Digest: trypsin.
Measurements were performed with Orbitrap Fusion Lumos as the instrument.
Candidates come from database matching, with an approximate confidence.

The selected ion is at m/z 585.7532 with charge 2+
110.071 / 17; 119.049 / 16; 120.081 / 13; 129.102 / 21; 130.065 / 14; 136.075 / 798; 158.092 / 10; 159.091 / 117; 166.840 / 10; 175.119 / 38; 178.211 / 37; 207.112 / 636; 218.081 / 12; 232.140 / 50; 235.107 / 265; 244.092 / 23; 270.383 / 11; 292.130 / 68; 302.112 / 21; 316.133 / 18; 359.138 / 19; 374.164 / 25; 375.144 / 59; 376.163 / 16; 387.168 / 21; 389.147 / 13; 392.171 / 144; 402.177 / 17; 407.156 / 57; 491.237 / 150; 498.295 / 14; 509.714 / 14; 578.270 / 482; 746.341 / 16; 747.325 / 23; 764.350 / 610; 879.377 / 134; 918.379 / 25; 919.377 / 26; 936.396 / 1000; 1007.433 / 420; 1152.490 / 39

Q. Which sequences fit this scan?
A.
1) YAGDWSVC(+57.02)GR (almost certain)

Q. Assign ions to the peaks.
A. {"175.119": "y1+ +R", "232.140": "y2+ +G", "392.171": "y3+ +C(+57.02)", "491.237": "y4+ +V", "578.270": "y5+ +S", "764.350": "y6+ +W", "879.377": "y7+ +D", "936.396": "y8+ +G", "1007.433": "y9+ +A", "235.107": "b2+ +YA", "292.130": "b3+ +G", "407.156": "b4+ +D", "158.092": "y1-NH3+", "375.144": "y3-NH3+", "746.341": "y6-H2O+", "747.325": "y6-NH3+", "374.164": "y6-NH3++", "918.379": "y8-H2O+", "919.377": "y8-NH3+", "389.147": "b4-H2O+", "207.112": "a2+", "244.092": "internal AGD", "302.112": "internal DW", "136.075": "imm. Y", "159.091": "imm. W"}

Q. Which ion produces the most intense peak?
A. The peak at m/z 936.396 is y8+: the last 8 residues (GDWSVCGR), charge 1+.

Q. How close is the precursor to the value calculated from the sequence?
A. With a calculated m/z of 585.7535, the error comes to -0.5 ppm.

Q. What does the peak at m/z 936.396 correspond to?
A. Ion y8+ is the peak at m/z 936.396: the last 8 residues (GDWSVCGR), charge 1+.

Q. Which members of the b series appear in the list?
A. b2, b3 and b4.